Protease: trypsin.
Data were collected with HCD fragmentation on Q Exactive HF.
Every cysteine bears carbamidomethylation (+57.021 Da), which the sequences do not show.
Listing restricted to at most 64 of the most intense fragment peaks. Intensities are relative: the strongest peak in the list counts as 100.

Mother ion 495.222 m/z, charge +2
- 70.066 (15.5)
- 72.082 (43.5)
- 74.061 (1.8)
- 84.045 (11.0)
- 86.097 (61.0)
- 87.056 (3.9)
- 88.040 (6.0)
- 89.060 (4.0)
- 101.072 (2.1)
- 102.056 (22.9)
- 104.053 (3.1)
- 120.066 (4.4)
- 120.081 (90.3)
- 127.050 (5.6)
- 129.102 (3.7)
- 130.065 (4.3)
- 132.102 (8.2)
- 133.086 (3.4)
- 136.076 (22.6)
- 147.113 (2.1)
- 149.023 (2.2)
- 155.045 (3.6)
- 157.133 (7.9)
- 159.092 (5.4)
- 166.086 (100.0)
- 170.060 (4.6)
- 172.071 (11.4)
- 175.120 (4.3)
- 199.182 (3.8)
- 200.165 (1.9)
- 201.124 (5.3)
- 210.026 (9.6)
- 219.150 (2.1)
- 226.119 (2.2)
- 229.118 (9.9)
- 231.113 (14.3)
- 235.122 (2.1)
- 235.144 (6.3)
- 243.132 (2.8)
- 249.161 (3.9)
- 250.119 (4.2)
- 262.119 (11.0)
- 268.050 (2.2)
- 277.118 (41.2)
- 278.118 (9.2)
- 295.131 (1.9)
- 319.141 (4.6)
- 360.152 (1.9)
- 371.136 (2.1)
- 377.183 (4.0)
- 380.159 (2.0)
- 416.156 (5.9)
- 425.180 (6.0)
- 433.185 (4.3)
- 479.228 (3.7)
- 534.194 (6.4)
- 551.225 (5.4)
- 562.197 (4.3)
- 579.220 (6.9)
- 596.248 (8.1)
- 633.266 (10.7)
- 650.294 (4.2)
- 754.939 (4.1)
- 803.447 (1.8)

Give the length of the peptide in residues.
Peptide length = 8 residues.

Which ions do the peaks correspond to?
72.08  imm. V
84.05  imm. E-H2O
87.06  imm. N
102.06  imm. E
120.08  imm. F
136.08  imm. Y
155.05  b2-NH3
166.09  y1
172.07  b2
201.12  int VE-CO
229.12  int VE
262.12  int NF
277.12  y2-H2O
295.13  y2
319.14  b3
377.18  int NYV
416.16  b4-NH3
433.19  b4
579.22  b5-NH3
596.25  b5

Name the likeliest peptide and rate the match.
GNFNYVEF (0.98)

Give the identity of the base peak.
m/z 166.086 is labelled y1, which refers to the last residue (F), charge 1+.

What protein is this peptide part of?
Myosin regulatory light polypeptide 9 (MYL9, P24844), residues 152 to 159.